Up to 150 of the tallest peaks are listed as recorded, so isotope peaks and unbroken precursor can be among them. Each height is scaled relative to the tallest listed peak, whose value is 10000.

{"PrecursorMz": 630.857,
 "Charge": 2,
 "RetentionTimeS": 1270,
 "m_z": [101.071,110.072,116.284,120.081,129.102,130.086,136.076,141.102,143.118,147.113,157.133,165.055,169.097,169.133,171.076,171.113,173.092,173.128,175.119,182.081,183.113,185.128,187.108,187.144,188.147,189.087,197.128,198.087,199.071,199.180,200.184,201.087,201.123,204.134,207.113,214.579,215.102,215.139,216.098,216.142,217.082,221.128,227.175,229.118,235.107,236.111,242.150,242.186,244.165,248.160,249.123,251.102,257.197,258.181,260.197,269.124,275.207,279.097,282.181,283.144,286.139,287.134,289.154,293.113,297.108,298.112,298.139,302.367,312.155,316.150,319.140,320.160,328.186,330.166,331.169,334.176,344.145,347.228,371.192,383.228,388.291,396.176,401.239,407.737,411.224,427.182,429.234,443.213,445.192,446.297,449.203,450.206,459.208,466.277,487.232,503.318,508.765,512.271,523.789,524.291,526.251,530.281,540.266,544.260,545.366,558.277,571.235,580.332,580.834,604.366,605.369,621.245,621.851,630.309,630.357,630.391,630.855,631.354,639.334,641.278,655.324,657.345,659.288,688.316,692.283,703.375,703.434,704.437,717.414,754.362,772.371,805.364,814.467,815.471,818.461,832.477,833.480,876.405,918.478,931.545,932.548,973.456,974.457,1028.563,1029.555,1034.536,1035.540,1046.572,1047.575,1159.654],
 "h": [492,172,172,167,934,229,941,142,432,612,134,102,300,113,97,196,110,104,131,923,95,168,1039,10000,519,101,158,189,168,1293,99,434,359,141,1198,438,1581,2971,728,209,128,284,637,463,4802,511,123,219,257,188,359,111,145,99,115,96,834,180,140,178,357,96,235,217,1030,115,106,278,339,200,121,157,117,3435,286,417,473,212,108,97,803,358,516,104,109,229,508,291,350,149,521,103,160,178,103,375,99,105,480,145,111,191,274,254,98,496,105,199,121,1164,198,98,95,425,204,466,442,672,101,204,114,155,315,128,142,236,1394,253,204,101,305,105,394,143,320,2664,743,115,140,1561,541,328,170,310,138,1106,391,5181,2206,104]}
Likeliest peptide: ILSETGDVVVTK [highly likely, 85%]; or VESLDKILSEK [less likely, 5%]
The evidence is split between these peptides.
Molecular formula: C55H97N13O20
Share of listed intensity explained: 10%
Order taken from the database: S3-E4, G6-D7
Identified fragments (first sequence):
* 147.113 = y_1
* 248.160 = y_2
* 347.228 = y_3
* 446.297 = y_4
* 545.366 = y_5
* 717.414 = y_7
* 818.461 = y_8
* 1034.536 = y_10
* 227.175 = b_2
* 129.102 = y_1-H2O
* 130.086 = y_1-NH3
* 508.765 = y_10-H2O(2+)
* 199.180 = a_2
* 621.851 = precursor-H2O(2+)
* 630.855 = precursor(2+)
* 200.184 = a_2+i
* 631.354 = precursor(2+)+i
* 1035.540 = y_10+i

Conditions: Sampled organism(s): Legionella pneumophila. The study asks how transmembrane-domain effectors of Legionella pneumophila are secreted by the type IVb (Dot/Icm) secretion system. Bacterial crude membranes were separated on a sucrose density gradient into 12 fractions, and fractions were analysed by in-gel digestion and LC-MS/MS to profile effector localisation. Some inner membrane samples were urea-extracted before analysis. Digestion was done with trypsin. Run on Q Exactive, fragmented with HCD.